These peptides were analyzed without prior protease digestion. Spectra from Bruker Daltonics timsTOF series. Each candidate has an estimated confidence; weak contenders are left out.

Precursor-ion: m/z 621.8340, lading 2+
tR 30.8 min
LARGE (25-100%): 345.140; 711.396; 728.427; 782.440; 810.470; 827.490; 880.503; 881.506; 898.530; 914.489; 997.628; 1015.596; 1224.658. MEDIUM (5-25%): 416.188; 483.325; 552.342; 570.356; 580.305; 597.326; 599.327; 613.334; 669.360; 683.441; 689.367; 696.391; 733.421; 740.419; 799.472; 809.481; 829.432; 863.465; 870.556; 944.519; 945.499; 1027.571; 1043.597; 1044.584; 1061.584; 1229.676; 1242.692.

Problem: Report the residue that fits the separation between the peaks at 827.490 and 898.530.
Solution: The gap amounts to 71.040; the matching residue is alanine (A) at residue mass 71.037.

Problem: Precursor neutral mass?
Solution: 1241.653 Da, calculated as (m/z − 1.00728) × 2.

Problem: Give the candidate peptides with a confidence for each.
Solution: QSISKALVAYY (95%)

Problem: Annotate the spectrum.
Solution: 345.140 is y2, 597.326 is b6-H2O, 613.334 is precursor-NH3++, 711.396 is b7-NH3, 728.427 is b7, 809.481 is b8-H2O, 810.470 is b8-NH3, 827.490 is b8, 880.503 is b9-H2O, 881.506 is b9-NH3, 898.530 is b9, 914.489 is y8, 1027.571 is y9, 1043.597 is b10-H2O, 1044.584 is b10-NH3, 1061.584 is b10

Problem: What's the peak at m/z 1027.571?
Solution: The annotation at m/z 1027.571 is y9, which stands for the last 9 residues (ISKALVAYY), charge 1+.

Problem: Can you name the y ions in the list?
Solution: y2, y8 and y9.

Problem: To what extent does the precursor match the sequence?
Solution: Compared with the calculated m/z (621.8401), the error amounts to -9.8 ppm.

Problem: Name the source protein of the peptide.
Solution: Small ribosomal subunit protein uS9 (RPS16, P62249), residues 86 to 96.